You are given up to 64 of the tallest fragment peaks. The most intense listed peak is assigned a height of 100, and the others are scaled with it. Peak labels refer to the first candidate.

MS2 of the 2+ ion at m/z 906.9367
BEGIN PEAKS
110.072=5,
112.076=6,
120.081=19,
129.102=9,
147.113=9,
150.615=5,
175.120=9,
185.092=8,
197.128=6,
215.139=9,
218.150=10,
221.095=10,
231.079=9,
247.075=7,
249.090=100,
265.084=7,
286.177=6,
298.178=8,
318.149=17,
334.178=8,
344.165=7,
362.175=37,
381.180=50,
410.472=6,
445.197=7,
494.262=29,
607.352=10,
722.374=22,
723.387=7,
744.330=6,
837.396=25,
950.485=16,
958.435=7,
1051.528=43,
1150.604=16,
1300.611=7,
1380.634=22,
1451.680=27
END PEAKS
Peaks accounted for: 249.090 is b2 | 381.180 is y3 | 1051.528 is y9 | 362.175 is b3 | 494.262 is y4 | 1451.680 is y13 | 837.396 is y7 | 722.374 is y6 | 1380.634 is y12 | 1150.604 is y10 | 950.485 is y8 | 607.352 is y5 | 221.095 is a2 | 218.150 is y2 | 147.113 is y1 | 231.079 is b2-H2O | 129.102 is y1-H2O | 215.139 is int TL | 185.092 is b2-CH4SO | 298.178 is b3-CH4SO | 334.178 is a3 | 344.165 is b3-H2O | 744.330 is b7-H2O | 197.128 is int TL-H2O | 286.177 is int TLA
Peptide: M[+15.9949]TLADDVTLDDLIM[+31.9898]AK
Match probability: 90%
Molecular formula: C75H129N17O30S2
Mass error: +3.1 ppm
Intensity explained: 82%
Cleavages seen: 13 of 15
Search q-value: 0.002
Protein: 26S proteasome regulatory subunit 4 (PSMC1, P62191)
Organism: Homo sapiens
Neutral mass: 1811.859 Da
Residues the ladder does not order: M1-T2

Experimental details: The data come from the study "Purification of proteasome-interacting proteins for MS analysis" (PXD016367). This sample is of Homo sapiens origin. The study screens for proteins that interact with the proteasome in human HCT116 cells. Cells with an endogenous PSMD6-EGFP-3xFLAG knock-in and untagged wild-type cells were formaldehyde cross-linked, and proteasome complexes were affinity-purified with anti-FLAG beads for LC-MS/MS, with wild type as the background control. Conditions of this sample: strain: HCT116; material: cells; genotype: PSMD6-EGFP-3xFLAG knock-in (homozygous); treatment: formaldehyde cross-linking 0.2%; extract: anti-FLAG pull-down, FLAG peptide elution. Enzymatic digestion was performed using trypsin. Spectra from Q Exactive, fragmentation method HCD.